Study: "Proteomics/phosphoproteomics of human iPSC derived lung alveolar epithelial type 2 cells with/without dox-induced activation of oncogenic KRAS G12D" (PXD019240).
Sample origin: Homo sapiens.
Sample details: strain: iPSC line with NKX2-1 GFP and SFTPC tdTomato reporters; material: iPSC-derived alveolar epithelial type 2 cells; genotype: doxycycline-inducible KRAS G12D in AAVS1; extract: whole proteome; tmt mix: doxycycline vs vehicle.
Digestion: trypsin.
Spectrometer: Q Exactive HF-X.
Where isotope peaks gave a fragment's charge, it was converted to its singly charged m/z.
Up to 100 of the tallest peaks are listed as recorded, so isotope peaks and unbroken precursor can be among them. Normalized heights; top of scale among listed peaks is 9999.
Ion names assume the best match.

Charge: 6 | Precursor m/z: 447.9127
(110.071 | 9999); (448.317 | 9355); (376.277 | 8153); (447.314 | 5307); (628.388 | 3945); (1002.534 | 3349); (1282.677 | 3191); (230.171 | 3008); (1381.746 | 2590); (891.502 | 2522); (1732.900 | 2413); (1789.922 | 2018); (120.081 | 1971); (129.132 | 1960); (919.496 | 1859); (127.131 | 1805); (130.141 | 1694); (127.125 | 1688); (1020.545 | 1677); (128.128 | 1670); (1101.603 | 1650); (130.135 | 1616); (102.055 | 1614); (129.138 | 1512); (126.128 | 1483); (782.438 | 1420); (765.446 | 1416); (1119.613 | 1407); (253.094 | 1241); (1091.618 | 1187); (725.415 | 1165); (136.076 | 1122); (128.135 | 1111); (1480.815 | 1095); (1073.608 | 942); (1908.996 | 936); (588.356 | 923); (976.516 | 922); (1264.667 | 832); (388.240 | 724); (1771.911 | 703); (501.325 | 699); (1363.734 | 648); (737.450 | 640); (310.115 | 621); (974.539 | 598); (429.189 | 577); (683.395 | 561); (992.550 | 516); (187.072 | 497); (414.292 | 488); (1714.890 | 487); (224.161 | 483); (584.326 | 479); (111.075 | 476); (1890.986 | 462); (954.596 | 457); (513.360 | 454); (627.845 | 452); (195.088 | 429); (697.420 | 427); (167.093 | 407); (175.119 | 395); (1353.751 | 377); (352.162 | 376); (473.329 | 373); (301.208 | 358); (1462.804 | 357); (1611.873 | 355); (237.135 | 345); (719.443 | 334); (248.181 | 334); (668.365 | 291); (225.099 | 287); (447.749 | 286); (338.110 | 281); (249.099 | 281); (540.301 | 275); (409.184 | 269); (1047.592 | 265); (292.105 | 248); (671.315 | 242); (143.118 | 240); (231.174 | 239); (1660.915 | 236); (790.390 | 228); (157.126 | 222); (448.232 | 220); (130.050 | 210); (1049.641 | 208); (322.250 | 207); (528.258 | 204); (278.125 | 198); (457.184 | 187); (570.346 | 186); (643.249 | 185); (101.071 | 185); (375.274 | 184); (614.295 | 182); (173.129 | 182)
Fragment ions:
| m/z | ion |
|---|---|
| 110.071 | immonium H |
| 376.277 | y1 |
| 1002.534 | b8-H2O |
| 1282.677 | b10 |
| 230.171 | cleaved tag |
| 1381.746 | b11 |
| 891.502 | a7 |
| 1732.900 | b14 |
| 1789.922 | b15 |
| 120.081 | immonium F |
| 129.132 | tag reporter |
| 919.496 | b7 |
| 127.131 | tag reporter |
| 130.141 | tag reporter |
| 127.125 | tag reporter |
| 1020.545 | b8 |
| 128.128 | tag reporter |
| 1101.603 | b9-H2O |
| 130.135 | tag reporter |
| 102.055 | immonium E |
| 129.138 | tag reporter |
| 126.128 | tag reporter |
| 782.438 | b6 |
| 1119.613 | b9 |
| 253.094 | HD internal |
| 1091.618 | a9 |
| 725.415 | b5 |
| 136.076 | immonium Y |
| 128.135 | tag reporter |
| 1480.815 | b12 |
| 588.356 | b4 |
| 1264.667 | b10-H2O |
| 388.240 | b2 |
| 1771.911 | b15-H2O |
| 501.325 | b3 |
| 1363.734 | b11-H2O |
| 310.115 | HDG internal |
| 992.550 | a8 |
| 187.072 | EG internal |
| 1714.890 | b14-H2O |
| 224.161 | y2^2+ |
| 111.075 | immonium H M+1 |
| 195.088 | HG internal |
| 697.420 | a5 |
| 167.093 | HG-CO internal |
| 1353.751 | a11 |
| 352.162 | VHD internal |
| 473.329 | a3 |
| 1462.804 | b12-H2O |
| 237.135 | VH internal |
| 225.099 | SH internal |
| 409.184 | VHDG internal |
| 231.174 | cleaved tag M+1 |
| 457.184 | HDGF internal |
| 570.346 | b4-H2O |
Peptide matches:
* (+229.16)-TGISHGHTVYVVHDGFEGLAK(+229.16) (0.99)
PTMs: a TMT 6/10/11-plex tag on the N-terminus and a TMT 6/10/11-plex tag on K21
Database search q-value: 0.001
Protein: ATP-dependent 6-phosphofructokinase, liver type (PFKL, P17858)
Protein positions: 424-444
Protein's organism: Homo sapiens
Measured neutral mass: 2681.433 Da